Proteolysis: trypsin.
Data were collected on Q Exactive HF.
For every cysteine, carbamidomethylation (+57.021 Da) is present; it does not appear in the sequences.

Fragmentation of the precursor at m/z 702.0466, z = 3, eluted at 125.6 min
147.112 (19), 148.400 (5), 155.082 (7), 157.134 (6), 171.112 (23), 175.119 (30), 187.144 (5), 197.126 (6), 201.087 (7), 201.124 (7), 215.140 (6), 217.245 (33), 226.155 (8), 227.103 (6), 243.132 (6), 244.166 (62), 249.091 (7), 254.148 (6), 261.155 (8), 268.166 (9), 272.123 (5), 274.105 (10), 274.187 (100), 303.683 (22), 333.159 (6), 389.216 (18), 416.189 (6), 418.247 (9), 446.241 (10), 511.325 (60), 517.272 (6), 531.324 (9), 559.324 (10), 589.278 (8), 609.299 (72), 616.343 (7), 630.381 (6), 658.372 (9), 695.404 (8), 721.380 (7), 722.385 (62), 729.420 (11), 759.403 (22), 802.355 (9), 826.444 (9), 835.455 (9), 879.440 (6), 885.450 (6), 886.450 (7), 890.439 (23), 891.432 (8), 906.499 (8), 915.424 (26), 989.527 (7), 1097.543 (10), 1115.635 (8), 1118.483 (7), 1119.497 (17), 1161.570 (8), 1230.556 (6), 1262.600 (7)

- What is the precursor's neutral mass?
  Multiplying (m/z − 1.00728) by 3 gives a neutral mass of 2103.118 Da.

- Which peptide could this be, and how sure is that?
  LGAGFIVALTGDVMTM[Oxidation]PGLPK
Posterior probability: 98%

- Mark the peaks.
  {"147.112": "y1+", "244.166": "y2+", "511.325": "y5+", "658.372": "y6+", "759.403": "y7+", "890.439": "y8+", "989.527": "y9+", "1161.570": "y11+", "1262.600": "y12+", "171.112": "b2+", "446.241": "b5+", "559.324": "b6+", "729.420": "b8+", "226.155": "y2-H2O+", "695.404": "y7-CH4SO+", "418.247": "a5+", "268.166": "internal PGL", "272.123": "internal GDV", "274.105": "internal TGD", "389.216": "internal AGFI"}

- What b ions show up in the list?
  b2, b5, b6 and b8.

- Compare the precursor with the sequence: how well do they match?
  The m/z should be 702.0442 in theory, so the error is +3.4 ppm.

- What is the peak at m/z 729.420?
  The annotation at m/z 729.420 is b8+, which stands for the first 8 residues (LGAGFIVA), charge 1+.

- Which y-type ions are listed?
  y1, y2, y5, y6, y7, y8, y9, y11 and y12.